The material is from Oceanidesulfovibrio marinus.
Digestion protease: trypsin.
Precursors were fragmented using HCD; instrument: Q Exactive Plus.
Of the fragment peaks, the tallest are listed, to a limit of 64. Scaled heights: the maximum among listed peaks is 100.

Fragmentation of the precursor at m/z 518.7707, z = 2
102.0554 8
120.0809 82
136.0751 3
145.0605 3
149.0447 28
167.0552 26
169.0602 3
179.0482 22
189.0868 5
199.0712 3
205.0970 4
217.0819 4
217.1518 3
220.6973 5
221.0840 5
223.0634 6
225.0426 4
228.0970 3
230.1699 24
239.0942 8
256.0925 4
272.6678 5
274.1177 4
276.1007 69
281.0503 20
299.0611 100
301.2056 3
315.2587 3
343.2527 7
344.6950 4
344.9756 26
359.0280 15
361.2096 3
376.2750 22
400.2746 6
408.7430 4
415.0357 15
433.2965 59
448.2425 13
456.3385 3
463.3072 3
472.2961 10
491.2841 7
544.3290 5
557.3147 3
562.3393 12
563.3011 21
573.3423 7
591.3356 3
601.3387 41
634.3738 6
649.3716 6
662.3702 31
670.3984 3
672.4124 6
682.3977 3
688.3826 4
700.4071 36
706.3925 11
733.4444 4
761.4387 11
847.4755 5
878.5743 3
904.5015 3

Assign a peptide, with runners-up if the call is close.
(tmt)-GFEVVPC(cam)
ID confidence: high, 90%

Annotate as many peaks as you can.
102.06: Imm-E, 120.08: Imm-F, 179.05: y1+, 230.17: intact tag, 276.10: y2+, 563.30: b3+, 634.37: a4+, 662.37: b4+, 733.44: a5+, 761.44: b5+

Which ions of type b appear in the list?
b3, b4 and b5.

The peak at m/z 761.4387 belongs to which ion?
Peak m/z 761.4387 -> b5+: the first 5 residues (GFEVV), charge 1+.

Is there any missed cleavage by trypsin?
None present.

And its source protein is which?
ABC transporter substrate-binding protein (DQK91_00805, A0A6P1ZPN6), residues 240 to 246.